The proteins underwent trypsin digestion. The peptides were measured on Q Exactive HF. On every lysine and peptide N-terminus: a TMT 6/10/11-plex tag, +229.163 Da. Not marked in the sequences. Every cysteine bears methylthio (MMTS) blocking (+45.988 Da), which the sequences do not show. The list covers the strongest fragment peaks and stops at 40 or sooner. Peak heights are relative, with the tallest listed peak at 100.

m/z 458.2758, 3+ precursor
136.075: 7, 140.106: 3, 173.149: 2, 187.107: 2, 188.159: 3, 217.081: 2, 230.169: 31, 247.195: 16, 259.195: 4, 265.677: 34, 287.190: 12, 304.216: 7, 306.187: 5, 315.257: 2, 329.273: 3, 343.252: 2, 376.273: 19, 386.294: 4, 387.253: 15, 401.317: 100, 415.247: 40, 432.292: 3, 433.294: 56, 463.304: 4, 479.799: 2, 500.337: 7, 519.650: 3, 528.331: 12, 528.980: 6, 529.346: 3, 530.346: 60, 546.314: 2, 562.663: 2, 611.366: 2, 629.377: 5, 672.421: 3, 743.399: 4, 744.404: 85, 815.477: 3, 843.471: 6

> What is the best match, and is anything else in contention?
GQLTDVPGK, very strong, 99%

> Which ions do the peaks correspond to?
217.08: internal-TD; 230.17: whole tag; 259.20: a1; 265.68: y3 2+; 287.19: b1; 376.27: y1; 387.25: a2; 415.25: b2; 433.29: y2; 500.34: a3; 528.33: b3; 530.35: y3; 611.37: b4-H2O; 629.38: b4; 744.40: b5; 815.48: a6; 843.47: b6